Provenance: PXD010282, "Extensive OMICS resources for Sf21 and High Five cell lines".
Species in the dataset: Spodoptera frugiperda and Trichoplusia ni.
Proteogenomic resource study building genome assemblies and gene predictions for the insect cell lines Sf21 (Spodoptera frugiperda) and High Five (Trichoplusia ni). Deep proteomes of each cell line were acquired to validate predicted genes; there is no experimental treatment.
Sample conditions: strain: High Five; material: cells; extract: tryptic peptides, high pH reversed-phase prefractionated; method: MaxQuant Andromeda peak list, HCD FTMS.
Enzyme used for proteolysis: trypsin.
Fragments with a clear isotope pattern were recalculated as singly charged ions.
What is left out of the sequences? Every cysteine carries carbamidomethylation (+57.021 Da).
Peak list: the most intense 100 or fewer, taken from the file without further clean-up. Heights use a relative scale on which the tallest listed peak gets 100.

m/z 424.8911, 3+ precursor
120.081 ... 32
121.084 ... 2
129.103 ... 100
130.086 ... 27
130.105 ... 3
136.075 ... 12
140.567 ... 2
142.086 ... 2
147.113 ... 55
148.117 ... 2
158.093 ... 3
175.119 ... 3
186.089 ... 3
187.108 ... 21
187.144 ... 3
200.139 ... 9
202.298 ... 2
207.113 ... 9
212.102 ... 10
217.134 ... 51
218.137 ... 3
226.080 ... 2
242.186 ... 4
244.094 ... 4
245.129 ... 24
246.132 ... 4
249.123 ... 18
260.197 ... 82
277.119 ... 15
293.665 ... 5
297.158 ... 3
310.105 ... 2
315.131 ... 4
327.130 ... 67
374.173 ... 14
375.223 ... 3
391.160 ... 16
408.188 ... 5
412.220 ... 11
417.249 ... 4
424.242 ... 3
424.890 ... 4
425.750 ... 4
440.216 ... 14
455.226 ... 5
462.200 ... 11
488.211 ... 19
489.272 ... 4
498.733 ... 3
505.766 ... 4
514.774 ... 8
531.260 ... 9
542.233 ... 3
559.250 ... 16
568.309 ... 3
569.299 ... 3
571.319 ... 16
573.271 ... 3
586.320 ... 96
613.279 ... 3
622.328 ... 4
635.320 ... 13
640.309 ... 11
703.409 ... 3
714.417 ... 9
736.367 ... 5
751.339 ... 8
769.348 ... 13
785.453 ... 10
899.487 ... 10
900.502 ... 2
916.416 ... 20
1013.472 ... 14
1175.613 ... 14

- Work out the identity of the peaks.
  147.113 [y(1) +K], 260.197 [y(2) +I], 375.223 [y(3) +D], 489.272 [y(4) +N], 586.320 [y(5) +P], 293.665 [y(5)++], 714.417 [y(6) +K], 785.453 [y(7) +A], 899.487 [y(8) +N], 514.774 [y(9)++ +E], 1175.613 [y(10) +F], 245.129 [b(2) +PF], 374.173 [b(3) +E], 488.211 [b(4) +N], 559.250 [b(5) +A], 1013.472 [b(9)], 129.103 [y(1)-H2O], 130.086 [y(1)-NH3], 242.186 [y(2)-H2O], 568.309 [y(5)-H2O], 569.299 [y(5)-NH3], 505.766 [y(9)-H2O++], 542.233 [b(5)-NH3], 498.733 [b(9)-NH3++], 217.134 [a(2)], 531.260 [a(5)], 424.890 [parent+++], 158.093 [int. NA-CO], 186.089 [int. NA], 200.139 [int. AK], 212.102 [int. PN], 244.094 [int. EN], 249.123 [int. FE-CO], 277.119 [int. FE], 315.131 [int. ENA], 327.130 [int. PND], 391.160 [int. FEN], 440.216 [int. PNDI], 455.226 [int. KPND], 462.200 [int. FENA], 120.081 [immonium F], 121.084 [immonium F isotope], 130.105 [y(1)-H2O isotope], 148.117 [y(1) isotope], 218.137 [a(2) isotope], 246.132 [b(2) isotope]

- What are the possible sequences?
  PFENAKPNDIK
Confidence in the match: 0.99

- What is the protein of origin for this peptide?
  Serine protease K12H4.7 (LOC113496074, A0A7E5VRR0, Trichoplusia ni), residues 258 to 268.